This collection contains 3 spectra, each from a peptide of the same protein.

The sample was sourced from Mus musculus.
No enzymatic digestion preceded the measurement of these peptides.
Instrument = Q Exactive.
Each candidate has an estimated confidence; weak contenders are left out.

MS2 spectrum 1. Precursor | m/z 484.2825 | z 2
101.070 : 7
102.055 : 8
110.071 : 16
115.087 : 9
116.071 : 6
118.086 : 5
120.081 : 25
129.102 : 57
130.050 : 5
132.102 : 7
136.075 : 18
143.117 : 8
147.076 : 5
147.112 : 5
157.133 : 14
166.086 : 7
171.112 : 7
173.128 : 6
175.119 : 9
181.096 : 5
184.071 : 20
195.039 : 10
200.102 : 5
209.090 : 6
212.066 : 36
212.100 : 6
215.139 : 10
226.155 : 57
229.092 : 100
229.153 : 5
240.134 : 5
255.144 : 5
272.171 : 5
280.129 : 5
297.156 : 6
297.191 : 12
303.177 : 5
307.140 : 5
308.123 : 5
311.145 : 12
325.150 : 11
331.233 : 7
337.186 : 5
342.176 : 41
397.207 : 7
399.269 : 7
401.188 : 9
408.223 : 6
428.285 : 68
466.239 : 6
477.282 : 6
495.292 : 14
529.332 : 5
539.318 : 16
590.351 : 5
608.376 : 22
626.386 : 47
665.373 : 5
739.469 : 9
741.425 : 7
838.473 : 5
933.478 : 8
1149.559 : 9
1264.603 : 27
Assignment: NNLPTPKAI (almost certain, 99%)
Labelled peaks: b(2) 229.092, y(4) 428.285, y(6) 626.386, b(3) 342.176, b(2)-NH3 212.066, y(6)-H2O 608.376, PTPKA internal 495.292, PKA internal 297.191, b(3)-NH3 325.150, y(7) 739.469, y(3) 331.233, y(1) 132.102, y(5) 529.332

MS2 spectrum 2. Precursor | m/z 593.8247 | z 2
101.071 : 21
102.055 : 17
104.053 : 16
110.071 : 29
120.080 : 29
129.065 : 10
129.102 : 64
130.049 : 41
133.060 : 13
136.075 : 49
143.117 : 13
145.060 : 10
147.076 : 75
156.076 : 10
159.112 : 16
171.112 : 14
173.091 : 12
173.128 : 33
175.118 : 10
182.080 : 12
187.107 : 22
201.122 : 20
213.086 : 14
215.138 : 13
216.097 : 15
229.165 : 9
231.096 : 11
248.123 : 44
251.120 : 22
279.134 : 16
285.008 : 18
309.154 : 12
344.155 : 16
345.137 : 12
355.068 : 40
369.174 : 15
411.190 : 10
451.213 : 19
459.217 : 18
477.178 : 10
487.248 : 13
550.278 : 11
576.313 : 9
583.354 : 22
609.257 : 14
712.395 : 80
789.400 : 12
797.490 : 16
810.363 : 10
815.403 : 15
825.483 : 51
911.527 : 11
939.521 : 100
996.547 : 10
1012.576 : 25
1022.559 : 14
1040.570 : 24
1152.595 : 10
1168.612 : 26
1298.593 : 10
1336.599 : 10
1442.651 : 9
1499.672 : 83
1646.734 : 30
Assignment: LARIEELNTQ (almost certain, 99%)
Labelled peaks: b(8) 939.521, b(6) 712.395, y(1) 147.076, b(7) 825.483, y(2) 248.123, y(1)-NH3 130.049, a(9) 1012.576, b(9) 1040.570, b(5) 583.354, imm(Q) 101.071, imm(E) 102.055, y(3)-H2O 344.155, b(9)-H2O 1022.559, y(3)-NH3 345.137, a(8) 911.527, y(2)-NH3 231.096, y(1)-H2O 129.065

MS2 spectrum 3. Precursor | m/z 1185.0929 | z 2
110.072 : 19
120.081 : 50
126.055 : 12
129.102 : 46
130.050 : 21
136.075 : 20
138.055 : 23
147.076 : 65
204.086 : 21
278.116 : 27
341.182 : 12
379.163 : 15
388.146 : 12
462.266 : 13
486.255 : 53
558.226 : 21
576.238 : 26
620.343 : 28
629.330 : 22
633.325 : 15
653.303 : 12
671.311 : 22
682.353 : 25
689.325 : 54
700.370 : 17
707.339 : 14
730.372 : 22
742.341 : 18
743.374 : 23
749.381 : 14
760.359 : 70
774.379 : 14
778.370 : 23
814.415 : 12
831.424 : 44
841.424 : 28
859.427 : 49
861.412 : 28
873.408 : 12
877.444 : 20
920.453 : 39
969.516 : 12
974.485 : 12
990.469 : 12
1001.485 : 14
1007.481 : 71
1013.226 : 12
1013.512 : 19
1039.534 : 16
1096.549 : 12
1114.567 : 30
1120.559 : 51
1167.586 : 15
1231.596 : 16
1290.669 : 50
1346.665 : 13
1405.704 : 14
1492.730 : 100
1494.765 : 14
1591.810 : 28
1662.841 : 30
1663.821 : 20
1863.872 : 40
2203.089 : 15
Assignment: GGSFSGTLAVSDGLLSGNEKITMQ (highly likely, 90%)
Labelled peaks: y(14) 1492.730, y(9) 1007.481, b(9)-H2O 760.359, y(1) 147.076, b(8)-H2O 689.325, y(10) 1120.559, y(12) 1290.669, imm(F) 120.081, b(10)-H2O 859.427, y(8) 920.453, y(16) 1662.841, y(15) 1591.810, y(5) 620.343, y(2) 278.116, b(7)-H2O 576.238, b(9) 778.370, y(1)-NH3 130.050, b(10) 877.444, b(14)-H2O 1231.596, y(3) 379.163, y(6) 749.381, b(8) 707.339, y(13) 1405.704, SGNE internal 388.146, y(9)-NH3 990.469

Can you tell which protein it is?
Keratin, type I cytoskeletal 19 (Krt19, P19001).

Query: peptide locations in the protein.
GGSFSGTLAVSDGLLSGNEKITMQ (65-88), LARIEELNTQ (275-284), NNLPTPKAI (395-403).

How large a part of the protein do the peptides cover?
The covered part amounts to 43 of 403 residues (11%).